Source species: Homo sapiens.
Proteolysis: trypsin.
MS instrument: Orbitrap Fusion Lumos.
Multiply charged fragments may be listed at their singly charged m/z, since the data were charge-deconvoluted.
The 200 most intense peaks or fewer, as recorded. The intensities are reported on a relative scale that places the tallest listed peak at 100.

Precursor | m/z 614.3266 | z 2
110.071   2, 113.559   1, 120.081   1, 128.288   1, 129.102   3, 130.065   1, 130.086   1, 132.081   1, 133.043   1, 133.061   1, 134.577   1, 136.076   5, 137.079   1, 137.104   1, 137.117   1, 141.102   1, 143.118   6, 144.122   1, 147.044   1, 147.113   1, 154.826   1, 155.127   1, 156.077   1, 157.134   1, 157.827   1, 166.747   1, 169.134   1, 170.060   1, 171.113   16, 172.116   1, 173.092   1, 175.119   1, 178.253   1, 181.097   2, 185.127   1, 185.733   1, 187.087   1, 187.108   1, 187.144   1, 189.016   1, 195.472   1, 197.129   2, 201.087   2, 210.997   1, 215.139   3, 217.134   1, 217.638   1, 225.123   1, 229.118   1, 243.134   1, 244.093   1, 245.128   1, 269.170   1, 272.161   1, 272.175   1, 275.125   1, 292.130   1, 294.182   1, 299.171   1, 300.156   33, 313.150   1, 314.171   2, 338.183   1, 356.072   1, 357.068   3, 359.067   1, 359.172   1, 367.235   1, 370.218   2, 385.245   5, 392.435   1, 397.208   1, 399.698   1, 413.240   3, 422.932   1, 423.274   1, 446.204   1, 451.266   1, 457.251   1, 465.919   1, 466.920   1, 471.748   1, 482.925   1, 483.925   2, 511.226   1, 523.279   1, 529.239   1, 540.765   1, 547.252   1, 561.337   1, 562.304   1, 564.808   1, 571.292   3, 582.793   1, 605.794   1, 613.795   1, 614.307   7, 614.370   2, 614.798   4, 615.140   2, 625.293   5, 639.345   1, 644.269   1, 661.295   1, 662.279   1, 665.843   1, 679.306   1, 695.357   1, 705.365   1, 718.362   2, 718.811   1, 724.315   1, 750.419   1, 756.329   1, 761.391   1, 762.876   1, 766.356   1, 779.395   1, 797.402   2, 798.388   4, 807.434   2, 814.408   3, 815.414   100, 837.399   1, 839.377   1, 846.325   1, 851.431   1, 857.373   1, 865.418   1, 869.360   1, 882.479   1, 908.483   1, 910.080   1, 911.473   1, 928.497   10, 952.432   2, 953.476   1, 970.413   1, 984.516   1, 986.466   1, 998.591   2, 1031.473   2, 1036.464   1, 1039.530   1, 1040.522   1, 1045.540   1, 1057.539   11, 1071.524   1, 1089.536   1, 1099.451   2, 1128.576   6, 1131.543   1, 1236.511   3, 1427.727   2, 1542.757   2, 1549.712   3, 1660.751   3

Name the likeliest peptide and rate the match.
VAEIPFNSTNK[Label:13C(6)15N(2)]
Confidence in the match: 99%

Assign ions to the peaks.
[(815.414, "y7+"), (300.156, "b3+"), (171.113, "b2+"), (1057.539, "y9+"), (928.497, "y8+"), (143.118, "a2+"), (1128.576, "y10+"), (385.245, "a4+"), (798.388, "y7-NH3+"), (215.139, "internal EI-CO"), (413.240, "b4+"), (571.292, "y5+"), (718.362, "y6+"), (201.087, "internal AE"), (314.171, "internal AEI"), (797.402, "y7-H2O+"), (370.218, "y3+"), (359.172, "internal PFN"), (457.251, "y4+"), (272.161, "a3+"), (137.117, "y1-H2O+"), (269.170, "y2+"), (243.134, "internal EI"), (446.204, "internal PFNS"), (172.116, "b2+ 13C"), (155.127, "y1+"), (1039.530, "y9-H2O+"), (245.128, "internal PF"), (661.295, "internal PFNSTN"), (120.081, "immonium F"), (639.345, "b6-H2O+"), (225.123, "internal EI-H2O"), (547.252, "internal PFNST"), (911.473, "y8-NH3+"), (173.092, "internal AE-CO"), (217.134, "internal PF-CO"), (399.698, "y7-NH3++"), (144.122, "a2+ 13C")]

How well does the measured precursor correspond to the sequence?
The mass error is 0.0 ppm, as the calculated m/z is 614.3266.

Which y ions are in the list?
y1, y2, y3, y4, y5, y6, y7, y8, y9 and y10.

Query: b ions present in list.
b2, b3 and b4.

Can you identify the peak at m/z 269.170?
Peak m/z 269.170 -> y2+: the last 2 residues (NK), charge 1+.